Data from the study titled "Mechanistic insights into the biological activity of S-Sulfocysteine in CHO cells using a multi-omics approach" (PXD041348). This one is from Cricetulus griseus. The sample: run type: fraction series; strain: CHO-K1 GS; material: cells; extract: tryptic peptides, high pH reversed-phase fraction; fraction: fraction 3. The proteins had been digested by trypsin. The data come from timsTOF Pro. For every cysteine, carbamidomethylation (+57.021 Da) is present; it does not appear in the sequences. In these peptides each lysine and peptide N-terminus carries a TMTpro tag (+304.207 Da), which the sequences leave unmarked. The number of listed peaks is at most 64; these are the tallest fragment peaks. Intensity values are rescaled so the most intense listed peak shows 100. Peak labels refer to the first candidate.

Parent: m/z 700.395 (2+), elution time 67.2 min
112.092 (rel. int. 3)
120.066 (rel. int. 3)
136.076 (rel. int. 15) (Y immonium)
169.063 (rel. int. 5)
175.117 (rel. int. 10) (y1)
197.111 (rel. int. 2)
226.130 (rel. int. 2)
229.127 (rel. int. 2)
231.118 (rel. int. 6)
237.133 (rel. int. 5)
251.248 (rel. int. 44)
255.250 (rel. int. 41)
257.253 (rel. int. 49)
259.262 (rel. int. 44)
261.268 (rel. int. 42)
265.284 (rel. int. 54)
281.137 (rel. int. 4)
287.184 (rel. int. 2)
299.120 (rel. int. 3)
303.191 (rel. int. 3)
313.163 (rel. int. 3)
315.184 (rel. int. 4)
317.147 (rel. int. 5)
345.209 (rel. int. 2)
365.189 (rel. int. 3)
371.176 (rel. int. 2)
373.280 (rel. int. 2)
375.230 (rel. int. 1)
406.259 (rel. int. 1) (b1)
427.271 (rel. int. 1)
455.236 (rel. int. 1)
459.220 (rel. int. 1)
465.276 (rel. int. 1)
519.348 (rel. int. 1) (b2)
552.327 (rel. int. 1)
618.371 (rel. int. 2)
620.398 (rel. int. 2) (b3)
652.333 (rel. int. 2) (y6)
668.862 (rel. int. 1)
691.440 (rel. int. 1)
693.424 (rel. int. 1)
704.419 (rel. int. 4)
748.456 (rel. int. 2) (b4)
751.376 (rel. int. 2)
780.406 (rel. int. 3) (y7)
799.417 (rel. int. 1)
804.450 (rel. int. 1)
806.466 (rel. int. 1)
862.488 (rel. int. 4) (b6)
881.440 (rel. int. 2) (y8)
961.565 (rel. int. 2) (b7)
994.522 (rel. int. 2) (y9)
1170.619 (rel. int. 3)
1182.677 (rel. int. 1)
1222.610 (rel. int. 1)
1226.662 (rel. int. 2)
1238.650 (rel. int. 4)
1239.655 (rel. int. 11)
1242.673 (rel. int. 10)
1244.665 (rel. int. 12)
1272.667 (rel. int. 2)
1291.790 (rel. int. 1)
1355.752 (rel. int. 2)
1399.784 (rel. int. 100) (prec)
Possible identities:
- TLTQGGVTYR - very likely, 90%
Modified residues: only the fixed ones
Chemical formula: C55[13C]7H103N15[15N]2O19
Theoretical neutral mass: 1398.7792 Da
Share of listed intensity explained: 27%
Cleavages seen: 7 of 9
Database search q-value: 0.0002
Source protein: Four and a half LIM domains protein 3 (Fhl3, A0A8C2N326)
Position in protein: 168-177
Measured neutral mass: 1398.775 Da